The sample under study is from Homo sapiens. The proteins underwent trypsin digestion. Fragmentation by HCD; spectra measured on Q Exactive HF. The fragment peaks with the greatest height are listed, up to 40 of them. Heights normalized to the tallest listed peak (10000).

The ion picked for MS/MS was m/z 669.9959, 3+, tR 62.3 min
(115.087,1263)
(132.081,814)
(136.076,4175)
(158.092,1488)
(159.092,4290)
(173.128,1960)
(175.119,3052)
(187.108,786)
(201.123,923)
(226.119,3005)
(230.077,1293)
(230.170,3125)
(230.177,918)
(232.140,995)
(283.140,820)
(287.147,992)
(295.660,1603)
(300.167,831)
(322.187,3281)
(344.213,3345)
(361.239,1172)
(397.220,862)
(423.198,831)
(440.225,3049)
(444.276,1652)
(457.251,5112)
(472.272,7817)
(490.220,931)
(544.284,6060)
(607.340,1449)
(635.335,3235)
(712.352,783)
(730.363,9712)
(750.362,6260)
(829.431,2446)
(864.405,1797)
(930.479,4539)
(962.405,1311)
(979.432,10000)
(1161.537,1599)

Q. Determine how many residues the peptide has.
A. Its length is 15 residues.

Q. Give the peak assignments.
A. [(175.119, "y1"), (232.140, "y2"), (457.251, "y4"), (544.284, "y5"), (730.363, "y6"), (829.431, "y7"), (930.479, "y8"), (344.213, "b1"), (472.272, "b2"), (635.335, "b3"), (750.362, "b4"), (864.405, "b5"), (979.432, "b6"), (158.092, "y1-NH3"), (440.225, "y4-NH3"), (712.352, "y6-H2O"), (962.405, "b6-NH3"), (1161.537, "b8-H2O"), (444.276, "a2"), (607.340, "a3"), (173.128, "int VT-CO"), (201.123, "int VT"), (226.119, "int PQ"), (230.077, "int DN"), (283.140, "int PQG"), (136.076, "Imm-Y"), (159.092, "Imm-W"), (230.170, "cleaved tag")]

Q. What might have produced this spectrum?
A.
  (+229.16)-NQYDNDVTVWSPQGR, 99%

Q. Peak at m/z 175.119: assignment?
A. Ion: y1. m/z: 175.119. Corresponds to the last residue (R), charge 1+.

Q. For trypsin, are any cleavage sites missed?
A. Zero missed sites.

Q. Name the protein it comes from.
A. Proteasome subunit alpha type-1 (PSMA1, P25786), residues 4 to 18.

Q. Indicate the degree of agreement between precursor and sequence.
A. Taking 669.9956 as the calculated m/z, the error equals +0.5 ppm.